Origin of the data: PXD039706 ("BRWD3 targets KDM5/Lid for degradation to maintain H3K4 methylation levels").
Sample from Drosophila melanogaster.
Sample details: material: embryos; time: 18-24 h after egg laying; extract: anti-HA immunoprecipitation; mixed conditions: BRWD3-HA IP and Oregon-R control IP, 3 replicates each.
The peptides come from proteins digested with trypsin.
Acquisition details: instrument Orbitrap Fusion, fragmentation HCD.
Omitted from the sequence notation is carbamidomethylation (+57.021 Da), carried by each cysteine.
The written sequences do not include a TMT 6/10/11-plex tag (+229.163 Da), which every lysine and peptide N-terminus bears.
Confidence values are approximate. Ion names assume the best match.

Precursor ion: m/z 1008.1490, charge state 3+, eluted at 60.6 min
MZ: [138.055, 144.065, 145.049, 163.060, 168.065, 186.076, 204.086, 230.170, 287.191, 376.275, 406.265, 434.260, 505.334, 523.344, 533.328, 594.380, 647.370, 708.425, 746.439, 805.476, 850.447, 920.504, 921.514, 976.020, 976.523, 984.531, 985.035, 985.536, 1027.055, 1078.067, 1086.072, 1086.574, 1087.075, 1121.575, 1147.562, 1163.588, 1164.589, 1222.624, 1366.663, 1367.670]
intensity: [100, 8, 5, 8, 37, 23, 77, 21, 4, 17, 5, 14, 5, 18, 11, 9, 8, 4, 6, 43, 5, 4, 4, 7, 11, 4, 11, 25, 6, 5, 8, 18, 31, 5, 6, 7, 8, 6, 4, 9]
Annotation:
376.275: y1
523.344: y2
594.380: y3
708.425: y4
805.476: y5
920.504: y6
1121.575: y8
1222.624: y9
287.191: b1
434.260: b2
533.328: b3
647.370: b4
746.439: b5
1163.588: b9
406.265: a2
505.334: a3
138.055: HexNAc fragment
144.065: HexNAc fragment
168.065: HexNAc-2H2O
186.076: HexNAc-H2O
204.086: HexNAc
984.531: Y0^2
1086.072: Y1^2
230.170: tag ion
921.514: y6 isotope
1086.574: Y1^2 isotope
1087.075: Y1^2 2nd isotope
1164.589: b9 isotope
Peptide: GFVN[Glycan:HexNAc2Hex4]VTSNDPNAFK
Est. probability: 0.90
Modified residues: an N-glycan of composition HexNAc2Hex4 on N4
Chemical formula: C123[13C]8H206N22[15N]2O56
Monoisotopic mass: 3021.4219 Da
Error: +1.1 ppm
Share of listed intensity explained: 83%
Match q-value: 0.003
Source protein: 26-29kD-proteinase (CtsK1, Q9V3U6)
Stretches of unproven order: S7-N8